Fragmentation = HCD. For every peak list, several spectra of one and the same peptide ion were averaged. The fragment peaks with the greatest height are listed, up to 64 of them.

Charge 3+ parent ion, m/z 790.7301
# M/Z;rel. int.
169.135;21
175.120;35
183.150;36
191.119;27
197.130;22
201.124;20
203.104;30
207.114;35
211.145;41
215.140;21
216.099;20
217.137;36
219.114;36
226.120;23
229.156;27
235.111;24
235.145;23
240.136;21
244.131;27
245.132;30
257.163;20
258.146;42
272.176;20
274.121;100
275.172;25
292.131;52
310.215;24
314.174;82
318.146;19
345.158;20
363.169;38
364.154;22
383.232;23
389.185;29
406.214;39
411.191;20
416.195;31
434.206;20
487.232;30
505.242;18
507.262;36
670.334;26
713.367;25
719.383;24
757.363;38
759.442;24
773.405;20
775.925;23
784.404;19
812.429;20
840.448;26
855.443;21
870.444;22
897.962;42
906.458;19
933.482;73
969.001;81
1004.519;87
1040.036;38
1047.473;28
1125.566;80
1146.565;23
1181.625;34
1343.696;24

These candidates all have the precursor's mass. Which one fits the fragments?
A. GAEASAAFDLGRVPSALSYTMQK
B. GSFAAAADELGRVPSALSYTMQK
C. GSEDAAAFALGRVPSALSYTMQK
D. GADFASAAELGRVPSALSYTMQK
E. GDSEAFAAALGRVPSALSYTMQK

Answer B: GSFAAAADELGRVPSALSYTMQK. b and y ions matched to peaks: 11 for A, 20 for B, 10 for C, 11 for D and 10 for E.

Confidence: 99%
Peak labels: 275.172 (y2); 406.214 (y3); 507.262 (y4); 670.334 (y5); 757.363 (y6); 870.444 (y7); 1125.566 (y10); 719.383 (y13^2); 775.925 (y14^2); 840.448 (y15^2); 897.962 (y16^2); 933.482 (y17^2); 969.001 (y18^2); 1004.519 (y19^2); 1040.036 (y20^2); 292.131 (b3); 363.169 (b4); 434.206 (b5); 505.242 (b6); 1146.565 (b12); 257.163 (y2-H2O); 258.146 (y2-NH3); 389.185 (y3-NH3); 245.132 (y4-H2O^2); 274.121 (b3-H2O); 345.158 (b4-H2O); 416.195 (b5-H2O); 487.232 (b6-H2O); 169.135 (internal VP-CO); 191.119 (internal FA-CO); 197.130 (internal VP); 201.124 (internal LS); 207.114 (internal SF-CO); 219.114 (internal FA); 235.111 (internal SF)